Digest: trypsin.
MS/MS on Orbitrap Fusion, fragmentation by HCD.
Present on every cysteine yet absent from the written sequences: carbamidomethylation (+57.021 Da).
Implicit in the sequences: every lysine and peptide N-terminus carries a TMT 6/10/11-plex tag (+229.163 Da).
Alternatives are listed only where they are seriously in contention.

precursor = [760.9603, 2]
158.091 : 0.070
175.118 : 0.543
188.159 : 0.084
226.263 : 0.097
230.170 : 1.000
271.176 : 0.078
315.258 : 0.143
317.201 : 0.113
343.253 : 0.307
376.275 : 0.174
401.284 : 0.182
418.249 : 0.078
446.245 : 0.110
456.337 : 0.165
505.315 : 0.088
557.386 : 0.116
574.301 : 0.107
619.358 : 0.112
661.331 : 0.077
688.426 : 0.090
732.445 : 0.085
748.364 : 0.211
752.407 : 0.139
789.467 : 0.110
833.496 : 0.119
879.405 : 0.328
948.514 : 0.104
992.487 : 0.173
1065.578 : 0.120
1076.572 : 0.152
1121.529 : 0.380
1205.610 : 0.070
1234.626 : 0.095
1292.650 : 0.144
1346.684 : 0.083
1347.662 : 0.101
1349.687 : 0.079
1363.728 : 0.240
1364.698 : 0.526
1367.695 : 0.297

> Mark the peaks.
y1 +K at 376.275, y2 +E at 505.315, y3 +N at 619.358, y4 +I at 732.445, y5 +T at 833.496, y7 +TM at 1065.578, b1 +L at 343.253, b2 +I at 456.337, b3 +T at 557.386, b4 +M at 688.426, b5 +T at 789.467, a1 at 315.258, cleaved tag at 230.170

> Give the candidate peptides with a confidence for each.
LITMTINEK (confident)

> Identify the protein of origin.
Neurofibromin (NF1, P21359), residues 1978 to 1986.

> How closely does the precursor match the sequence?
Theoretical m/z 760.9597; mass error +0.7 ppm.

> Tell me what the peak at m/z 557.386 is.
The ion observed at m/z 557.386 is b3. It represents the first 3 residues (LIT), charge 1+.